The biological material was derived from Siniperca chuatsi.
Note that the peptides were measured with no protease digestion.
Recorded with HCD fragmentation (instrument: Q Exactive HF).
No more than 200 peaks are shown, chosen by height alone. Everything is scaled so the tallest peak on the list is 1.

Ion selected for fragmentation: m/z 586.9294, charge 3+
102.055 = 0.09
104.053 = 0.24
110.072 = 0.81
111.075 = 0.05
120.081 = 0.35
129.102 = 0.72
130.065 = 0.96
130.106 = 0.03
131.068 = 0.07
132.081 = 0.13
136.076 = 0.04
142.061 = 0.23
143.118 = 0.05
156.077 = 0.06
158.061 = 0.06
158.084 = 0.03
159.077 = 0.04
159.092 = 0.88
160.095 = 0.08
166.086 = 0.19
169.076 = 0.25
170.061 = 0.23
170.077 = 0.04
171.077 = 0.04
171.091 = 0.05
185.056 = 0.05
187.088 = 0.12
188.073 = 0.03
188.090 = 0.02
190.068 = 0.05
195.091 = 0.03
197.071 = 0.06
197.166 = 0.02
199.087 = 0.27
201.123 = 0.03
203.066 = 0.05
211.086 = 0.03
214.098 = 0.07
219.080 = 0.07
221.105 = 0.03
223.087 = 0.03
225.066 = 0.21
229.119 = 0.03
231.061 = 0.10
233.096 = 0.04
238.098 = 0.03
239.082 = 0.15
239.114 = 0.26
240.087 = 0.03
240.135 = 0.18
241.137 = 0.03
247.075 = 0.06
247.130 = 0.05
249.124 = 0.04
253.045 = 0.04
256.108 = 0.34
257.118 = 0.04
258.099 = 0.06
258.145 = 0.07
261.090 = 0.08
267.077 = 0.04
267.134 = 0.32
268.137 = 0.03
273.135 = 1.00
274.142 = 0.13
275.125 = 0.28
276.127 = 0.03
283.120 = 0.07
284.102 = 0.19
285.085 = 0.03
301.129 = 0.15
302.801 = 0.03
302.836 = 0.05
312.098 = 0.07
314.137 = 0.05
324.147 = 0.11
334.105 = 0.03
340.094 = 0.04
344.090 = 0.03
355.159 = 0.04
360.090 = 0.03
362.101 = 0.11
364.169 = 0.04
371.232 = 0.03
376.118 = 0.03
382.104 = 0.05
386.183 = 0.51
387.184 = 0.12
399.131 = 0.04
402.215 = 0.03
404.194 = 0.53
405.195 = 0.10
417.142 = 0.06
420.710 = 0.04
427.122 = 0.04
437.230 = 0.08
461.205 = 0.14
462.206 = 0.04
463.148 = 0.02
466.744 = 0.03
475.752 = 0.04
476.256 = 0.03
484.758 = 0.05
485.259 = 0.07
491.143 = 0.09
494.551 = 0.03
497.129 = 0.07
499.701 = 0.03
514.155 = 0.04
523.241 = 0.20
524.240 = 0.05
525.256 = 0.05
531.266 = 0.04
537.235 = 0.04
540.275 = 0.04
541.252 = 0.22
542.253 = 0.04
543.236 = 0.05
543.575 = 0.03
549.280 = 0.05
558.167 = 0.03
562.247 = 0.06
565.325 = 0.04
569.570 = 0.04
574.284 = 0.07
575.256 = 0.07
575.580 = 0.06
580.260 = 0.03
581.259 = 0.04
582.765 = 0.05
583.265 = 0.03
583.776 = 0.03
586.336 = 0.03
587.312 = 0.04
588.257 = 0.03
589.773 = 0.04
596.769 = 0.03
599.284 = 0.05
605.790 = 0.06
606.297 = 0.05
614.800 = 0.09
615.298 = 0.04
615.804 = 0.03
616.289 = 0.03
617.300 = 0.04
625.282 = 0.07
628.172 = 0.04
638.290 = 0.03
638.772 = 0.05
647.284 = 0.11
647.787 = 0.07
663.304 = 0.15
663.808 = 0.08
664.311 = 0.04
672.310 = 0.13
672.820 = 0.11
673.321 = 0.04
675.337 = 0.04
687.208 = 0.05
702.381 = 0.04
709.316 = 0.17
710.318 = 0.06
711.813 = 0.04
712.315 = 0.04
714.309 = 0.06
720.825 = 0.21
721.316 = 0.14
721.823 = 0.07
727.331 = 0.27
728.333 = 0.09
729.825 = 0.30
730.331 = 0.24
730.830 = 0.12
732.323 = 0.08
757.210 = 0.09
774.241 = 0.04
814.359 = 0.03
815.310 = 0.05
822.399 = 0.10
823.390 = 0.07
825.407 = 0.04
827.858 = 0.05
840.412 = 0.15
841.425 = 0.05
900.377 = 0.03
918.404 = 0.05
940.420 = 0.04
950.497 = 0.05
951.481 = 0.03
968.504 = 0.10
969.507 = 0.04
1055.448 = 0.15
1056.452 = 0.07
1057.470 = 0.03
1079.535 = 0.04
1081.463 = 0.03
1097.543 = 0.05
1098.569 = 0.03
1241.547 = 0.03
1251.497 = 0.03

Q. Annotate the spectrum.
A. 166.086 (y1 +F); 267.134 (y2 +T); 404.194 (y3 +H); 541.252 (y4 +H); 727.331 (y5 +W); 364.169 (y5(2+)); 840.412 (y6 +I); 420.710 (y6(2+)); 968.504 (y7 +K); 484.758 (y7(2+)); 1097.543 (y8 +E); 549.280 (y8(2+)); 614.800 (y9(2+) +M); 672.310 (y10(2+) +D); 729.825 (y11(2+) +D); 301.129 (b2 +NW); 249.124 (y2-18); 386.183 (y3-18); 523.241 (y4-18); 709.316 (y5-18); 355.159 (y5-18(2+)); 822.399 (y6-18); 950.497 (y7-18); 951.481 (y7-17); 475.752 (y7-18(2+)); 1079.535 (y8-18); 540.275 (y8-18(2+)); 605.790 (y9-18(2+)); 663.304 (y10-18(2+)); 720.825 (y11-18(2+)); 721.316 (y11-17(2+)); 814.359 (y12-17(2+)); 283.120 (b2-18); 284.102 (b2-17); 399.131 (b3-17); 514.155 (b4-17); 774.241 (b6-17); 273.135 (a2); 203.066 (internal-DD-28); 219.080 (internal-DM-28); 221.105 (internal-HT-18); 231.061 (internal-DD); 233.096 (internal-ME-28); 239.114 (internal-HT); 240.135 (internal-EK-18); 247.075 (internal-DM); 247.130 (internal-HH-28); 258.145 (internal-EK); 261.090 (internal-ME); 275.125 (internal-HH); 324.147 (internal-WH); 362.101 (internal-DDM); 371.232 (internal-EKI); 376.118 (internal-DME); 417.142 (internal-WDD); 437.230 (internal-IWH); 461.205 (internal-WHH); 491.143 (internal-DDME); 562.247 (internal-WHHT); 565.325 (internal-KIWH); 574.284 (internal-IWHH); 102.055 (imm. E); 104.053 (imm. M); 110.072 (imm. H); 120.081 (imm. F); 159.092 (imm. W); 111.075 (imm. H isotope); 160.095 (imm. W isotope); 241.137 (internal-EK-18 isotope); 268.137 (y2 isotope); 276.127 (internal-HH isotope); 387.184 (y3-18 isotope); 405.195 (y3 isotope); 462.206 (internal-WHH isotope); 476.256 (y7-18(2+) isotope); 524.240 (y4-18 isotope); 542.253 (y4 isotope); 606.297 (y9-18(2+) isotope); 615.298 (y9(2+) isotope); 615.804 (y9(2+) 2nd isotope); 663.808 (y10-18(2+) isotope); 664.311 (y10-18(2+) 2nd isotope); 710.318 (y5-18 isotope); 721.823 (y11-17(2+) isotope); 728.333 (y5 isotope); 730.331 (y11(2+) isotope); 730.830 (y11(2+) 2nd isotope); 969.507 (y7 isotope)

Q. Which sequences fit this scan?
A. NWDDMEKIWHHTF - 99%